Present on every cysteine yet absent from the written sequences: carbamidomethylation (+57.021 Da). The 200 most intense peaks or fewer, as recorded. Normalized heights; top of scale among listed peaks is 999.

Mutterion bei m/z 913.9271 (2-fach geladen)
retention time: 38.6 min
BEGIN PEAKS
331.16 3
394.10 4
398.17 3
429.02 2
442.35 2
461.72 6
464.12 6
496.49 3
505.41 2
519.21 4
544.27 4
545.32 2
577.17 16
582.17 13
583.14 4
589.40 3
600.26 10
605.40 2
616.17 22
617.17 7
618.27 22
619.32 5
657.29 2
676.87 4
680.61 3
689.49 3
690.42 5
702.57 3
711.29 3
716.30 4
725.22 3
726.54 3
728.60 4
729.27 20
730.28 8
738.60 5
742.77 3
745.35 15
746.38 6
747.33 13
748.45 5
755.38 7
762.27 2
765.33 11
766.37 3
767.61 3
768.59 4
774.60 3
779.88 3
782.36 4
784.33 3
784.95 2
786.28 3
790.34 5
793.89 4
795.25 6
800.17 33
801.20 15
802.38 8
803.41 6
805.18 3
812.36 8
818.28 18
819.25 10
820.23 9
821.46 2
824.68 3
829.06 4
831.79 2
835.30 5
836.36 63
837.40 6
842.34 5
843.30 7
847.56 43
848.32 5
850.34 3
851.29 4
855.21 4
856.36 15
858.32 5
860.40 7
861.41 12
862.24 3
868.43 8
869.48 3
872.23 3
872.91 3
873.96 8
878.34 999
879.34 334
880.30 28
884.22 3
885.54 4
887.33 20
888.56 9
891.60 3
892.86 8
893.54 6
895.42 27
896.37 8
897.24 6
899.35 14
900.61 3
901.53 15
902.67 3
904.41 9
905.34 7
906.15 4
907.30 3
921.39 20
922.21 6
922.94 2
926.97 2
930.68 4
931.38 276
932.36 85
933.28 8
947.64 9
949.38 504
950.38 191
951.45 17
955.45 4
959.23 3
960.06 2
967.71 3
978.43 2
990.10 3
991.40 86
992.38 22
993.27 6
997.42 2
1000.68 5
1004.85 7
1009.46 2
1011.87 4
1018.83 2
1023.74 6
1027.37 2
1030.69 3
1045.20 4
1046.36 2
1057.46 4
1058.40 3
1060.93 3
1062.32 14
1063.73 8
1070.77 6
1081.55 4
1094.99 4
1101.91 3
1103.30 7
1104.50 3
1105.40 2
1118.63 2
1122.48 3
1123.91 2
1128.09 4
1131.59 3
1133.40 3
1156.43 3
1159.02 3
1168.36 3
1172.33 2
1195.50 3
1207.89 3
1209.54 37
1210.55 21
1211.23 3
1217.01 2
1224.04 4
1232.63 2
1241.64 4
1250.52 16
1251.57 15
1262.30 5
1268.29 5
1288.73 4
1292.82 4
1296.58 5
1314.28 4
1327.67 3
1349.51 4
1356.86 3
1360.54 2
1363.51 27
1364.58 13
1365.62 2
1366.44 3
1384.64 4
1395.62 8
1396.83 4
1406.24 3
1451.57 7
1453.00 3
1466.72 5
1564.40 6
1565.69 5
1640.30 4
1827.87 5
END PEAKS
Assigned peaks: 618.27 is b7 | 619.32 is b7 13C | 836.36 is b9 | 837.40 is b9 13C | 878.34 is y8 | 879.34 is y8 13C | 931.38 is b10-H2O | 932.36 is b10-H2O 13C | 949.38 is b10 | 950.38 is b10 13C | 991.40 is y9 | 992.38 is y9 13C | 1209.54 is y11 | 1210.55 is y11 13C | 1363.51 is b14 | 1364.58 is b14 13C
Proposed peptide: TTSAAGEFAIPGFLSNED
Match confidence: 0.90
Not ruled out: nothing close
Modified residues: none
Share of listed intensity explained: 71%
Protein match: Cell division protein FtsZ (ftsZ, A0AAC9QXG7)
Location: 347-364
Organism: Eubacterium limosum

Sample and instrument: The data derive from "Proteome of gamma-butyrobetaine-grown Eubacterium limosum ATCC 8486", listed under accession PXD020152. The sample was sourced from Eubacterium limosum. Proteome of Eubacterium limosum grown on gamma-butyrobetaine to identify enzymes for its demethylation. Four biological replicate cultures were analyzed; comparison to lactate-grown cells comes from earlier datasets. Conditions of this sample: strain: ATCC 8486; genome: CP019962.1; material: cells; treatment: gamma-butyrobetaine as growth substrate; dose: 50 mM; medium: defined anaerobic low salt medium. Protease used: trypsin. The peptides were measured on Orbitrap Fusion. Low-resolution MS/MS; allow 0.5 m/z on fragment masses.